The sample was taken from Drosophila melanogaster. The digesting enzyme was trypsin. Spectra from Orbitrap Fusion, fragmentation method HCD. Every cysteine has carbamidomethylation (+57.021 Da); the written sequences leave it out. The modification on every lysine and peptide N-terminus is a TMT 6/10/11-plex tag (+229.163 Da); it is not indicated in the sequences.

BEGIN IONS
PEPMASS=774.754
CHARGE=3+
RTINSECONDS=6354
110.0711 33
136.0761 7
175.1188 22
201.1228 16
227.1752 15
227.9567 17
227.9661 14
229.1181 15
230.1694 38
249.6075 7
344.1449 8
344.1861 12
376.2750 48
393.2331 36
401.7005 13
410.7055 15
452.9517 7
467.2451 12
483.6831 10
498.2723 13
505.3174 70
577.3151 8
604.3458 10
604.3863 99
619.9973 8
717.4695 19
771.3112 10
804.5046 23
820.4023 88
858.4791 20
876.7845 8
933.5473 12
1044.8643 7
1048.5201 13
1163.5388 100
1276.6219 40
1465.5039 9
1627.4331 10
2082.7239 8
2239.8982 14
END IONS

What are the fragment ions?
1163.5388 = b8, 604.3863 = y3, 820.4023 = b5, 505.3174 = y2, 376.2750 = y1, 1276.6219 = b9, 230.1694 = tag ion, 393.2331 = b1, 804.5046 = y5, 717.4695 = y4, 201.1228 = internal-SI, 227.1752 = internal-LL, 229.1181 = internal-DI, 1048.5201 = b7, 933.5473 = y6, 344.1449 = internal-DID, 136.0761 = immonium Y

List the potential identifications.
#1 YPNTDIDDLLESIVEK (very strong, 99%)

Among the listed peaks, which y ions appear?
y1, y2, y3, y4, y5 and y6.

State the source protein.
Dipeptidyl peptidase 3 (DppIII, Q9VHR8), residues 760 to 775; the same sequence is also encoded elsewhere (other genes: 1).

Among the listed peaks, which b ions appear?
b1, b5, b7, b8 and b9.

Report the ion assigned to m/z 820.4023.
Ion b5 is the peak at m/z 820.4023: the first 5 residues (YPNTD), charge 1+.